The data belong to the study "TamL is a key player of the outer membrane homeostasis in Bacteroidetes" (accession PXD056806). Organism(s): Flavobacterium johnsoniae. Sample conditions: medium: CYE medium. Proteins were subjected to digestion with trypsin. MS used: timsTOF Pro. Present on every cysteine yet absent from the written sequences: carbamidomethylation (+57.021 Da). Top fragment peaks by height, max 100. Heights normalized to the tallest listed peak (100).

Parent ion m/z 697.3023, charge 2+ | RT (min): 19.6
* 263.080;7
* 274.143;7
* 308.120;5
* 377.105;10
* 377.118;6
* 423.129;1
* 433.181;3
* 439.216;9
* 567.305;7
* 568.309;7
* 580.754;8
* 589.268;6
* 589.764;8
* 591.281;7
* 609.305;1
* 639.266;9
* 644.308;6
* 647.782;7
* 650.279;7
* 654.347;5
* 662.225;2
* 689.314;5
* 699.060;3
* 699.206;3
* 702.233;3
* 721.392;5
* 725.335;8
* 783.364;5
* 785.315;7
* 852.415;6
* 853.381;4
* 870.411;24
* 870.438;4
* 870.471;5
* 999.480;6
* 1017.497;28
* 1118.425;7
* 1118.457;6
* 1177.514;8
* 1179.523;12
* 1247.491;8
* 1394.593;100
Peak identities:
ion	m/z
y3+ +YEK	439.216
y4+ +K	567.305
y5+ +S	654.347
y7+ +DT	870.411
y8+ +F	1017.497
y9+ +C	1177.514
y9++	589.268
b3+ +TDC	377.118
b9+	1118.457
b10+ +E	1247.491
y7-H2O+	852.415
y7-NH3+	853.381
y8-H2O+	999.480
y9-NH3++	580.754
y9++ isotope	589.764
Call: TDCFDTSKYEK - confident
Mods: only the fixed ones; Share of listed intensity explained: 36%; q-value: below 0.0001